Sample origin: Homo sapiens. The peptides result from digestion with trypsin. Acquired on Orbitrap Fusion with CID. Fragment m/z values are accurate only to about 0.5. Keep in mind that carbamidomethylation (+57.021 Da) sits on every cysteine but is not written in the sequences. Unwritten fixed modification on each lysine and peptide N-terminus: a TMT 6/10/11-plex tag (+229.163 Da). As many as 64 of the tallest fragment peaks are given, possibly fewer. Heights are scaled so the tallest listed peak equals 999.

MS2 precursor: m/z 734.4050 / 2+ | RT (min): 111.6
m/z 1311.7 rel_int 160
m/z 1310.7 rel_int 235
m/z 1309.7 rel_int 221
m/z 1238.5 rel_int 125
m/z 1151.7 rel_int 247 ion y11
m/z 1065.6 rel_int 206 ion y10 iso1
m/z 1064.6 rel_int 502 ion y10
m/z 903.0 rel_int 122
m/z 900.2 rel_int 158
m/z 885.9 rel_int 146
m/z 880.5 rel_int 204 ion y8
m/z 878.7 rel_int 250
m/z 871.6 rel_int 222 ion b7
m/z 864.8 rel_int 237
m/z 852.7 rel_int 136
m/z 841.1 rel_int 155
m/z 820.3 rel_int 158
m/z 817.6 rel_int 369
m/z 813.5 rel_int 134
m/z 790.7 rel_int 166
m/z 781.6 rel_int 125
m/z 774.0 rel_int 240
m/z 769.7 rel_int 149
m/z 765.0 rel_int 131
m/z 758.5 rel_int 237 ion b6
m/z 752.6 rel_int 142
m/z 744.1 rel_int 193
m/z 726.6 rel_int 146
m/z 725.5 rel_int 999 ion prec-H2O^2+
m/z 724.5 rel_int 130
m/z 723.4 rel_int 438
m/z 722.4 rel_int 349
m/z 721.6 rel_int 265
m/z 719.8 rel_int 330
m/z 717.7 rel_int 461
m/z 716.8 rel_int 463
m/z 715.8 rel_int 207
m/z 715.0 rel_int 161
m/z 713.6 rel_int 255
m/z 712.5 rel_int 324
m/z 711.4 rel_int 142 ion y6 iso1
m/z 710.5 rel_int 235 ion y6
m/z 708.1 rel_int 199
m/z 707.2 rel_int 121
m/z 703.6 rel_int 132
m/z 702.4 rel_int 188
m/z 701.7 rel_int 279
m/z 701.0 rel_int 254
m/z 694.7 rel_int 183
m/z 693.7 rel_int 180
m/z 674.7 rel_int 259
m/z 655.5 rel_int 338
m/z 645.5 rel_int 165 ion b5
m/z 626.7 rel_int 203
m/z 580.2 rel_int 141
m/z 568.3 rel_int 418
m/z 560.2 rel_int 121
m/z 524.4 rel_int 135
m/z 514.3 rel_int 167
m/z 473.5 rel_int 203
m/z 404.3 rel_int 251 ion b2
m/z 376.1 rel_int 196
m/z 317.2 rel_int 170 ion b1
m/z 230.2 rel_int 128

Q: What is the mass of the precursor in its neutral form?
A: 1466.795 Da [(m/z − 1.00728) × 2].

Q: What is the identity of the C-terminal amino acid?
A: Arginine, written R.

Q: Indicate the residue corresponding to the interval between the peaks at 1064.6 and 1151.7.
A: The spacing of 87.1 matches serine (S), whose residue mass is 87.0.

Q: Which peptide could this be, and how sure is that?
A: SSPSGLLTSSFR, almost certain, 98%

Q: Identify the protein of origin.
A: FH1/FH2 domain-containing protein 3 (FHOD3, Q2V2M9), residues 438 to 449.

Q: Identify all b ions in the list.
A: b1, b2, b5, b6 and b7.

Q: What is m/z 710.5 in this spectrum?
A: m/z 710.5 is y6: the last 6 residues (LTSSFR), charge 1+.

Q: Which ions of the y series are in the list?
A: y6, y8, y10 and y11.